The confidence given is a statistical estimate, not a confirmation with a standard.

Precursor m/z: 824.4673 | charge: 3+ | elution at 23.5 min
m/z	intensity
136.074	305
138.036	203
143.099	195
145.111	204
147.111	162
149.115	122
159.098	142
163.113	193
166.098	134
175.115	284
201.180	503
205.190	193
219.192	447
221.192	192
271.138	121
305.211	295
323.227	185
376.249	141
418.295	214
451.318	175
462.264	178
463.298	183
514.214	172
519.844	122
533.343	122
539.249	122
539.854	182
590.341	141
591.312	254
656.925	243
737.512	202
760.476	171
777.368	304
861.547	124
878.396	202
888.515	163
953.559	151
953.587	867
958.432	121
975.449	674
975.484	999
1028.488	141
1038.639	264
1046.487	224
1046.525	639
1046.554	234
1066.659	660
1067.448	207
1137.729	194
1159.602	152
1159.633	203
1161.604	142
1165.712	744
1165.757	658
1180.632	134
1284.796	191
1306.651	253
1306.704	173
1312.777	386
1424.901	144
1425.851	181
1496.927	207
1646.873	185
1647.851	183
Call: (itraq8)-K(itraq8)SEIVFIAPTGEEISSR (99%)
Theoretical neutral mass: 2470.3893 Da
Precursor error: -3.7 ppm
Backbone bonds with an ion: 11 of 16
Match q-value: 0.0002
From protein: MBD domain-containing protein (Ahy_A07g037392, A0A445CIM7)
Protein's organism: Arachis hypogaea
Order not shown by the fragments: P9-T10, G11-E12, I14-R17
Fragment annotation: 975.484 -> y9 | 953.587 -> b3 | 1066.659 -> b4 | 1165.757 -> b5 | 1046.525 -> y10 | 777.368 -> y7 | 305.211 -> intact tag | 591.312 -> y5 | 1306.651 -> y12 | 1496.927 -> b8 | 737.512 -> b1 | 1647.851 -> y15 | 462.264 -> y4 | 514.214 -> int. PTGEE | 1159.602 -> y11 | 1028.488 -> y10-H2O | 958.432 -> y9-NH3

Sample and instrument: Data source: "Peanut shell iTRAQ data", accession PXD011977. The sample material stems from Arachis hypogaea. The digest was prepared with trypsin. The spectra were recorded on TripleTOF 5600.